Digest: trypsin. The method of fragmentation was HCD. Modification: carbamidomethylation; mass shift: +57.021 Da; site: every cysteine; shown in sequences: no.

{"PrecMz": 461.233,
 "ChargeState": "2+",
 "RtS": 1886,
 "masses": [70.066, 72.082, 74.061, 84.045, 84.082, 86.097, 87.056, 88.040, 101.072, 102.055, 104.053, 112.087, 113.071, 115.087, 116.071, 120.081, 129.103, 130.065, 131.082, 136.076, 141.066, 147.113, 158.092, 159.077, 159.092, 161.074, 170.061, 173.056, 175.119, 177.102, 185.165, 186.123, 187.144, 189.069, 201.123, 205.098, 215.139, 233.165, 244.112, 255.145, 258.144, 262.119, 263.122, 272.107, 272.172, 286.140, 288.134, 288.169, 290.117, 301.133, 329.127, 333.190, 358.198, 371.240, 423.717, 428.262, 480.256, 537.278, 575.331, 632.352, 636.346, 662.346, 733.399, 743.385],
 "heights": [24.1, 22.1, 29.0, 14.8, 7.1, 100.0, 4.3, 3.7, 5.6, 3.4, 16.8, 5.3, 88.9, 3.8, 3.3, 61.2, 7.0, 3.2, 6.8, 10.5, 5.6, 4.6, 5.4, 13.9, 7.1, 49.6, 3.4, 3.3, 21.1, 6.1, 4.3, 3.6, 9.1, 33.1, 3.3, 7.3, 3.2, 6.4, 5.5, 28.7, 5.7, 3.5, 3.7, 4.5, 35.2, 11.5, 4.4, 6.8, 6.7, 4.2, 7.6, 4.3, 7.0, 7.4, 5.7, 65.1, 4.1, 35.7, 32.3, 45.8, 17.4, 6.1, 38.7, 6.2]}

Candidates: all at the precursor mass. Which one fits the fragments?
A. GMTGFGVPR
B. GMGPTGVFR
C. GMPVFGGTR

A = GMTGFGVPR.

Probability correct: 99%
Interpreted peaks: imm. P 70.066, imm. V 72.082, imm. T 74.061, imm. M 104.053, imm. R-NH3 112.087, imm. F 120.081, TG-CO internal 131.082, TG-H2O internal 141.066, y1-NH3 158.092, TG internal 159.077, a2 161.074, y1 175.119, GF-CO internal 177.102, b2 189.069, GF internal 205.098, y2-NH3 255.145, a3 262.119, b3-H2O 272.107, y2 272.172, y5++ 288.169, b3 290.117, b4-H2O 329.127, y7-H2O++ 358.198, y3 371.240, y8-H2O++ 423.717, y4 428.262, y5 575.331, y6 632.352, y7 733.399